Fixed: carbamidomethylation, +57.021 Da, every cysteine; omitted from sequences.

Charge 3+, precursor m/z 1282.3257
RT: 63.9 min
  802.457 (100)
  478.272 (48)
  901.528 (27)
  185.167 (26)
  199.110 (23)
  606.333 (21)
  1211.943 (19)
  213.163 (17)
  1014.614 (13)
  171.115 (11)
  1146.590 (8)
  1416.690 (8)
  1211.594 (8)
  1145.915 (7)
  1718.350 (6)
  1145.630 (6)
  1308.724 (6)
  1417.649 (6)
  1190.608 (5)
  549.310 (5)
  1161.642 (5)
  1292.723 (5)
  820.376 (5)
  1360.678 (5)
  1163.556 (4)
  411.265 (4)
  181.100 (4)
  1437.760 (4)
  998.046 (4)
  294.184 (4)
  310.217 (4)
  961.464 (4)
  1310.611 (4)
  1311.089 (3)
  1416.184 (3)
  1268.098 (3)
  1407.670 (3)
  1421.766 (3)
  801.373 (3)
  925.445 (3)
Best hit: VLPTPM(ox)MNIINGGSHSDAPIAFQEFM(ox)IVPVGAPSFK
Confidence: 40%
Competing matches: VLPTPMM(ox)NIINGGSHSDAPIAFQEFM(ox)IVPVGAPSFK (40%); VLPTPM(ox)M(ox)NIINGGSHSDAPIAFQEFMIVPVGAPSFK (10%)
Protein: Enolase (eno, A0AAW9JYH5) | Position in protein: 141-176 | Protein's organism: Carnobacterium maltaromaticum
What each peak is, taking the likeliest candidate: {"802.457": "y8", "478.272": "y4", "901.528": "y9", "185.167": "a2", "199.110": "internal PT", "606.333": "y6", "213.163": "b2", "1014.614": "y10", "171.115": "internal PT-CO", "1416.690": "b26++ 13C", "1308.724": "y12", "549.310": "y5", "1161.642": "y11", "411.265": "b4", "181.100": "internal PT-H2O", "1437.760": "y13", "294.184": "y2", "310.217": "b3", "1416.184": "b26++", "1407.670": "b26-NH3++"}

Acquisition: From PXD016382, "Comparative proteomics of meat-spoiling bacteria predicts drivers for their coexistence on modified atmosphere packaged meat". Conditions of this sample: material: bacterial cells; medium: meat simulation medium; time: exponential growth phase. Enzymatic digestion was performed using trypsin. These are HCD spectra acquired on Q Exactive HF-X.